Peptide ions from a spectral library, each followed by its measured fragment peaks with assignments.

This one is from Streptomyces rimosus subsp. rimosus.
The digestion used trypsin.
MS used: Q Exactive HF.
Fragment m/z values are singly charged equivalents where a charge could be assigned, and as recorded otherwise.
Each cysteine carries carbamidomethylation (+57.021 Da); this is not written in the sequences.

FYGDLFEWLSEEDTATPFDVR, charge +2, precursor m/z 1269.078
175.119=23 y1
191.092=22
201.123=9 int(LS)
229.119=4 int(DL)
233.164=4 int(LF-CO)
244.093=4
261.160=8 int(LF)
274.188=100 y2
277.119=7 int(FE)
283.145=15 a2
286.140=12 int(GDL)
312.138=4
336.119=13 int(YGD)
389.217=4 y3
403.230=4
409.798=3
433.210=7 int(GDLF)
457.273=5
463.206=4
483.189=17 b4
546.489=10
551.256=6
568.278=6 a5
577.839=4
596.272=6 b5
616.320=7 y5-NH3
633.336=50 y5
734.390=14 y6
760.402=4
788.400=5 y7-NH3
790.353=5
802.421=5
805.420=10 y7
827.361=4
838.927=4
850.445=5
854.390=4
906.470=33 y8
909.452=5
911.419=5
961.496=5
988.482=4
1021.500=18 y9
1022.490=7
1057.551=8
1150.550=9 y10
1175.118=6
1190.533=10
1261.578=15 y11-H2O
1279.587=14 y11
1366.611=89 y12
1395.669=6
1399.731=5
1479.700=56 y13
1665.779=67 y14
1794.811=15 y15
1941.877=19 y16
1942.910=7
Chance of being right: 0.99

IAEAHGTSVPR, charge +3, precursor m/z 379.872
84.045=4 imm E-H2O
84.082=10
86.097=100 imm L/I
87.056=3
102.056=2 imm E
110.072=36 imm H
112.087=3 imm R-NH3
115.087=3
120.081=3
129.066=3
129.103=13
130.087=5
136.076=5
143.118=5
147.113=9
155.082=2
157.134=8 a2
158.093=3 y1-NH3
170.060=3
171.113=2
173.092=4 int(AE-CO)
175.119=18 y1
181.109=3 int(AH-CO)
185.129=3 b2
185.165=4
191.095=2
192.077=2
195.088=3 int(HG)
199.181=5
201.087=5 int(AE)
209.104=6 int(AH)
215.140=3
221.104=4
249.099=13
251.151=3
255.145=5 y2-NH3
266.126=3 int(AHG)
267.109=39
272.173=5 y2
322.668=3
334.188=3
344.173=4
362.182=9
368.199=3 y7-H2O 2+
436.230=5
458.268=3 y4
477.245=2 y9 2+
503.756=2 y10-H2O 2+
512.762=7 y10 2+
513.271=3
516.238=2
516.243=4
532.247=3
546.301=8
559.320=7 y5
573.289=9
587.323=2
616.343=26 y6
644.343=2
661.360=3
753.402=26 y7
789.403=4
824.439=8 y8
935.474=3 y9-H2O
Chance of being right: 0.99